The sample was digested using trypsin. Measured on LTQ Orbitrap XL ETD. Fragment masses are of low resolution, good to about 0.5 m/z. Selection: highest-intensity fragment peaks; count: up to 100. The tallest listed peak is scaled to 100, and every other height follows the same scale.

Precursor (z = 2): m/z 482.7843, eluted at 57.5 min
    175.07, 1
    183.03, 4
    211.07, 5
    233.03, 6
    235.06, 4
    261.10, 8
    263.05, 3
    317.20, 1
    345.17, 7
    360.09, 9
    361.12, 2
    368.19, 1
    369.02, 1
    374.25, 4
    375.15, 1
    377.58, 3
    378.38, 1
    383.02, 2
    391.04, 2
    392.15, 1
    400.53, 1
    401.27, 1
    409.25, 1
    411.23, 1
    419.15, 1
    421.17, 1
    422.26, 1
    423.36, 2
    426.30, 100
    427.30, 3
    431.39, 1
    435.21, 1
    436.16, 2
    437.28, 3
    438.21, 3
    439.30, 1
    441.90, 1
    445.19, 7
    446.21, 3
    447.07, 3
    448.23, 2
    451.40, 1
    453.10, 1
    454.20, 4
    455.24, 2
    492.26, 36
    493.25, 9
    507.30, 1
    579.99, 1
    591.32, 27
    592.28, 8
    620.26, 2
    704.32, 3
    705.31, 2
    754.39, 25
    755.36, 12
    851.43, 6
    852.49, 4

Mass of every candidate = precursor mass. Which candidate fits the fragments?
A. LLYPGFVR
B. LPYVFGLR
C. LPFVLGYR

LPYVFGLR, listed as B.

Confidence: 0.99
Interpreted peaks: 345.17 = y3, 492.26 = y4, 591.32 = y5, 754.39 = y6, 851.43 = y7, 426.30 = y7^2, 211.07 = b2, 374.25 = b3, 183.03 = a2, 445.19 = a4, 375.15 = b3 M+1, 493.25 = y4 M+1, 592.28 = y5 M+1, 755.36 = y6 M+1, 852.49 = y7 M+1